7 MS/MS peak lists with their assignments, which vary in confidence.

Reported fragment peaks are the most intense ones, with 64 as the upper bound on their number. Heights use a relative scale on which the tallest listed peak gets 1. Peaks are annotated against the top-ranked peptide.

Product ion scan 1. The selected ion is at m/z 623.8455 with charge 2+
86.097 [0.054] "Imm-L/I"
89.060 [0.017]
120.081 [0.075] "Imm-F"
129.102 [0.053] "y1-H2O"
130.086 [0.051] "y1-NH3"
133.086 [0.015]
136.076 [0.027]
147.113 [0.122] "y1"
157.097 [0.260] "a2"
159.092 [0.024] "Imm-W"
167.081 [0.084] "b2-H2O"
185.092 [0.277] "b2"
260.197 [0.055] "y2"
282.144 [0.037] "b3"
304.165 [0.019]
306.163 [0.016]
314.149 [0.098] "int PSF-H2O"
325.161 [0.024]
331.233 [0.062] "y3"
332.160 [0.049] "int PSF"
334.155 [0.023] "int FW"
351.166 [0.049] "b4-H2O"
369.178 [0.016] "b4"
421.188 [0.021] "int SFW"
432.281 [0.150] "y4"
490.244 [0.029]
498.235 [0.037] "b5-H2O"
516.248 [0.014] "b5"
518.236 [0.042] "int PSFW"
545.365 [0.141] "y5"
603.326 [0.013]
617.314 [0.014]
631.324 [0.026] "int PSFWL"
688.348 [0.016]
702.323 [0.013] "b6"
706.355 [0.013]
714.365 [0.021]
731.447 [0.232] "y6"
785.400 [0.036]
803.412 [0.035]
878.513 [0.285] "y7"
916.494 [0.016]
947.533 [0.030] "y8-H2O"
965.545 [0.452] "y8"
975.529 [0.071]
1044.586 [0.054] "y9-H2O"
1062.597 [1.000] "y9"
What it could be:
* (+27.99)-GVPSFWLTALK, probability 80%
* other, probability 20%

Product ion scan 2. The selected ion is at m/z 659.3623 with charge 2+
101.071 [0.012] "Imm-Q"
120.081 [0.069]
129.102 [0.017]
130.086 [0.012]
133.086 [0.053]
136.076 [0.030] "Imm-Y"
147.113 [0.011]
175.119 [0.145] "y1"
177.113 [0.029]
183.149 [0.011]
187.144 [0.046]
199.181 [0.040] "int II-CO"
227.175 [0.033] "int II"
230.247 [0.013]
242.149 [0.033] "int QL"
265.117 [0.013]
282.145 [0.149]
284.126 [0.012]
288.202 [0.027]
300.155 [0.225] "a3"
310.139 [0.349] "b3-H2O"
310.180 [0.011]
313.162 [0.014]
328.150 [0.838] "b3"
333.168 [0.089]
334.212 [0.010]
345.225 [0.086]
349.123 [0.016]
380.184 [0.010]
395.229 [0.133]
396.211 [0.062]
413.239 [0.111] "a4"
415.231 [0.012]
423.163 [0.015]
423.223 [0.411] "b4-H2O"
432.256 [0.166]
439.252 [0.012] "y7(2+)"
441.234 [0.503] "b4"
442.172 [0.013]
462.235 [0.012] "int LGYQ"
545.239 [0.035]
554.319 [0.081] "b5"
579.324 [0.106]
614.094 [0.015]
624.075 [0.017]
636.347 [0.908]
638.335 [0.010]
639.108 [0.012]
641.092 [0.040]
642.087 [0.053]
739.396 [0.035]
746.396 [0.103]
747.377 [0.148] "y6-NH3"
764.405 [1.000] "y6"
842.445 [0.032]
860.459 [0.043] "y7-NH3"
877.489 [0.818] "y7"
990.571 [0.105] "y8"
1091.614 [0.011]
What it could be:
* (+27.99)-DAIILGYQLQR, probability 30%
* (+27.99)-DAIILGQYLQR, probability 5%
* other, probability 65%

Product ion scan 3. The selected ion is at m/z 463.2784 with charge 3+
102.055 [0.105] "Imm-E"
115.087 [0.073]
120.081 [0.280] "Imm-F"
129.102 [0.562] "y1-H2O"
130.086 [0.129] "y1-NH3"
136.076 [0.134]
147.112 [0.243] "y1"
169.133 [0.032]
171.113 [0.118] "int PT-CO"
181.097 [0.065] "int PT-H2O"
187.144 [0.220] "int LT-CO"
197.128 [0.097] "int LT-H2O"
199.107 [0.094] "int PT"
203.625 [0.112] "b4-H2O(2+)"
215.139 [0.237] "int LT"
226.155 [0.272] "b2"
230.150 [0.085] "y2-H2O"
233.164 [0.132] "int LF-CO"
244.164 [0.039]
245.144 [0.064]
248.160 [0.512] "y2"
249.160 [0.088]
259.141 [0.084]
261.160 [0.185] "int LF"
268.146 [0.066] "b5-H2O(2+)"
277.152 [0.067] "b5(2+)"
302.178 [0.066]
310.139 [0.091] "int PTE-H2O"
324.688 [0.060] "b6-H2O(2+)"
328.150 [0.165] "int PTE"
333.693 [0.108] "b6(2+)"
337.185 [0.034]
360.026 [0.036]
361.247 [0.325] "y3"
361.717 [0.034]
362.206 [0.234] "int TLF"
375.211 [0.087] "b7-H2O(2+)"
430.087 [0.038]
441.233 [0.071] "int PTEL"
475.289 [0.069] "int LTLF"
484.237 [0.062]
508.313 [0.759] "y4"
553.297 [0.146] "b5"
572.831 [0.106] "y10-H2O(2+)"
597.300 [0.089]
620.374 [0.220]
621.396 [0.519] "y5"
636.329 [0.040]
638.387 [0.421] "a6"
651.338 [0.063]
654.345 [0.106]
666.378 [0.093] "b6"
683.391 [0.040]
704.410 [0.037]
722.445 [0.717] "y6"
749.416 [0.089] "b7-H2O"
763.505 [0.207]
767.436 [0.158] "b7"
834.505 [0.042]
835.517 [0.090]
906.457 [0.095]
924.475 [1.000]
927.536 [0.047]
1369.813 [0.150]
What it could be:
* PKPTELTLFLTK, probability 99%
Bonds covered: 8 of 11; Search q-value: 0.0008; Residues whose order the peaks leave open: P1-K2, P3-E5

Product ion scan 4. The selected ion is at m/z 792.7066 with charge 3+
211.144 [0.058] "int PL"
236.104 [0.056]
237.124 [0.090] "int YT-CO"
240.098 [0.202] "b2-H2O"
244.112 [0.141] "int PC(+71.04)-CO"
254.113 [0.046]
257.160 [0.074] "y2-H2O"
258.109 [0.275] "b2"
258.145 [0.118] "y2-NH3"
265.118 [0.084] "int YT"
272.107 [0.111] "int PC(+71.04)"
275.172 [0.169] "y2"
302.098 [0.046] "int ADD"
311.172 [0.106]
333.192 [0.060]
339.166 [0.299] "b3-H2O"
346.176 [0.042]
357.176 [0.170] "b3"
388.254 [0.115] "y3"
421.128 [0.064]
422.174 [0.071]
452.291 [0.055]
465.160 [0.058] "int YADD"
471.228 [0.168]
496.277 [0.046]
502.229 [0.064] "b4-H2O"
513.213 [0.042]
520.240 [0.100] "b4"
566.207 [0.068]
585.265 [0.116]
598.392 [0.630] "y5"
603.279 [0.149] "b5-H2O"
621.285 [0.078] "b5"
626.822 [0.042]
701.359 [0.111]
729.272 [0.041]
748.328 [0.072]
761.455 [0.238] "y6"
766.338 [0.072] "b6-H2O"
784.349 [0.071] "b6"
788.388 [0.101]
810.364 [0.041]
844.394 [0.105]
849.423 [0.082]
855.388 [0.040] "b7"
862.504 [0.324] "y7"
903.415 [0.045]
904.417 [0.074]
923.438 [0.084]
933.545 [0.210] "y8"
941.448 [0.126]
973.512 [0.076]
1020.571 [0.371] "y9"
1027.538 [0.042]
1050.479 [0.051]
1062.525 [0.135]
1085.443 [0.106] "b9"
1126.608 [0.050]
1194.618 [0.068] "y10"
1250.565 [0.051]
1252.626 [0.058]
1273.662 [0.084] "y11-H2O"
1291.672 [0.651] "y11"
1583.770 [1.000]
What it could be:
* EQVYTYADDPC(+71.04)SATYPLIQK, probability 90%
Bonds covered: 15 of 19; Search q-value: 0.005; Residues whose order the peaks leave open: E1-Q2, P16-L17, Q19-K20

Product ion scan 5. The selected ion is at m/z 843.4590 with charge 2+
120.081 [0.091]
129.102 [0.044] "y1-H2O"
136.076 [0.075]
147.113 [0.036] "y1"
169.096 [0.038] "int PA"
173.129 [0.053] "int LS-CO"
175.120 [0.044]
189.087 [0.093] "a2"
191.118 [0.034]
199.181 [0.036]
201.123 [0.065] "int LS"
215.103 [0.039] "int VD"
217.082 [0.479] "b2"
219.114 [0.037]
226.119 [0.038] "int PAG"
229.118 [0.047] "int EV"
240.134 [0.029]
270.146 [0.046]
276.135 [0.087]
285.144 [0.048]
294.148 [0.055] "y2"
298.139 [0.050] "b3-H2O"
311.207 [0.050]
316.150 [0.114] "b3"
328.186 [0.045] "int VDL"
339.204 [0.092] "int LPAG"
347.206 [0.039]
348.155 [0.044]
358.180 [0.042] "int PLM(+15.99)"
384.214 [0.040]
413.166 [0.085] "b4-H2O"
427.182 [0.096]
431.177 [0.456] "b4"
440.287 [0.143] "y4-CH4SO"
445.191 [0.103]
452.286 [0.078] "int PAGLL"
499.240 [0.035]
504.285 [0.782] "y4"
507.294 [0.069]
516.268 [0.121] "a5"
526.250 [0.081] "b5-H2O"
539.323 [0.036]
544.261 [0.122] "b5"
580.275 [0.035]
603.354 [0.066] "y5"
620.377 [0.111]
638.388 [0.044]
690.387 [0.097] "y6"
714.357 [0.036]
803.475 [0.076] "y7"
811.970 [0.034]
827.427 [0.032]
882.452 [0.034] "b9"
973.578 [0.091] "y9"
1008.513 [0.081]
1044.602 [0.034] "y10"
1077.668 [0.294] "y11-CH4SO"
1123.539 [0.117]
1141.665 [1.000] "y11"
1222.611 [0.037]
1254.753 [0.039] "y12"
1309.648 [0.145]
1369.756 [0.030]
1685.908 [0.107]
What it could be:
* SEVDLPAGLLSVPLM(+15.99)K isolated at M+1, probability 99%
Bonds covered: 12 of 15; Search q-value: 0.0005; Residues whose order the peaks leave open: S1-E2, G8-L9, P13-L14

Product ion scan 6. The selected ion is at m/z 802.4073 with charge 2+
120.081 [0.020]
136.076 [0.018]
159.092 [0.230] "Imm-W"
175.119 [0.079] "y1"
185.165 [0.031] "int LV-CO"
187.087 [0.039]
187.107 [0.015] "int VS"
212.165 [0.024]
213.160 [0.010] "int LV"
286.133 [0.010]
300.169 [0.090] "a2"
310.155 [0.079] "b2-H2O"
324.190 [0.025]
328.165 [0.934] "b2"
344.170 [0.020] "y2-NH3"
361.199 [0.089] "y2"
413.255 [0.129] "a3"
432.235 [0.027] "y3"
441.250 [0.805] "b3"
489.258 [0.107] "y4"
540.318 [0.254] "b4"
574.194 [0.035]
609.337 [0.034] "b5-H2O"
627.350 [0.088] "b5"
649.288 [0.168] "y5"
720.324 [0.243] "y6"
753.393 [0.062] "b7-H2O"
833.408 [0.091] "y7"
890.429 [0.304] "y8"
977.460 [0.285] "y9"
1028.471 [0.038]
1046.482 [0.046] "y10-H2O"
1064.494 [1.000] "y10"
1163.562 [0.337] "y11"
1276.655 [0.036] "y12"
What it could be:
* (+27.99)-LWLVSSGLAC(+57.02)GAWR, probability 90%
Bonds covered: 12 of 13; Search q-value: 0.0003; Residues whose order the peaks leave open: L1-W2

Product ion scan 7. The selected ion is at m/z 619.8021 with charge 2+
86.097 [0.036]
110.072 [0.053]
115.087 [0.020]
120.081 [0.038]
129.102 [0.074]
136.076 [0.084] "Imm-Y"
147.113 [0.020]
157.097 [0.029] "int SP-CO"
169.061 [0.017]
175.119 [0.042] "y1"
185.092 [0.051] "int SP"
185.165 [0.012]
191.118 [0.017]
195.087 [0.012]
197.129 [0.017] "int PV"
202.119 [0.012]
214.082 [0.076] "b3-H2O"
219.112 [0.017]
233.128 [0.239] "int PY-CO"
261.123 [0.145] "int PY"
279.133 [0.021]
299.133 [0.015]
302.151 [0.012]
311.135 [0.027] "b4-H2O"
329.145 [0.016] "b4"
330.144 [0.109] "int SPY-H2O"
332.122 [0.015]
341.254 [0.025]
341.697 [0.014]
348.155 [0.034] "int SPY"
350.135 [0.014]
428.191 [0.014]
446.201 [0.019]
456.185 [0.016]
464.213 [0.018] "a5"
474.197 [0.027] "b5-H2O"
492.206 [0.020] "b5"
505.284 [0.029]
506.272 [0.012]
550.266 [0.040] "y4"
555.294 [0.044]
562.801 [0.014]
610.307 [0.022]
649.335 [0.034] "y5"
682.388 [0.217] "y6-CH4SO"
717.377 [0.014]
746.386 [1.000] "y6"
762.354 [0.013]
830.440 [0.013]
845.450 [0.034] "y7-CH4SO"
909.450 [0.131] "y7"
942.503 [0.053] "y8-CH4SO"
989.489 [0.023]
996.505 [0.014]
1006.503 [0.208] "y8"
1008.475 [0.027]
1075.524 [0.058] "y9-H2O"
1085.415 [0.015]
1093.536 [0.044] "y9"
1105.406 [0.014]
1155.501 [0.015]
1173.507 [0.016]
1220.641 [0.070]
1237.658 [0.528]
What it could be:
* GSSPYPVEM(+15.99)VR isolated at M+1, probability 99%
Bonds covered: 7 of 10; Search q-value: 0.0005; Residues whose order the peaks leave open: G1-S2, E8-V10

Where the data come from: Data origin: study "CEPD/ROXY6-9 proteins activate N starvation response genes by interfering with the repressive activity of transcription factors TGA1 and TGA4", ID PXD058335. organism=Arabidopsis thaliana. Protein digestion was performed with trypsin. Run on Q Exactive HF. Multiply charged fragments may be listed at their singly charged m/z, since the data were charge-deconvoluted.